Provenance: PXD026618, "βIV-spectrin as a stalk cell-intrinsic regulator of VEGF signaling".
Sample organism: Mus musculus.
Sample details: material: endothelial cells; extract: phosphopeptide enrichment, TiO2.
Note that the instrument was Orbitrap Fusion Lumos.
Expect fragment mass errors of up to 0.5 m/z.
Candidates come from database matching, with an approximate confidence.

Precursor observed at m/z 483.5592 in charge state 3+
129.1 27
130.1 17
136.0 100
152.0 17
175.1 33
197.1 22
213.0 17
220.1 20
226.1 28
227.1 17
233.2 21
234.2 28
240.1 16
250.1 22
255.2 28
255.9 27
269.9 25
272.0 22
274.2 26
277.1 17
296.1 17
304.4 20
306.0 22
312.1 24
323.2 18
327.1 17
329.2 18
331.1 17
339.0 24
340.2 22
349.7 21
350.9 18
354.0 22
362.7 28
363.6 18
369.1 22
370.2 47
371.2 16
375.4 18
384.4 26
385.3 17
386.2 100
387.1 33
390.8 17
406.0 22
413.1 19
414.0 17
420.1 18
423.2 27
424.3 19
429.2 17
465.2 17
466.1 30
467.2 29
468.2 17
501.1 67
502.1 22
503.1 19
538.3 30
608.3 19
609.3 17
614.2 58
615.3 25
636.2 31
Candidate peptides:
* SRGS(+79.97)PAAQLDGGPR - 80%
* S(+79.97)RGSPAAQLDGGPR - 15%
Localization is not certain.
Peak identities, assuming the first: 175.1 y1, 312.1 y3-NH3, 329.2 y3, 369.1 y4-NH3 or b8-H3PO4(2+), 370.2 b4-H3PO4, 371.2 b4-H3PO4 13C, 386.2 y4, 387.1 y4 13C, 501.1 y5, 502.1 y5 13C, 614.2 y6, 615.3 y6 13C, 636.2 b6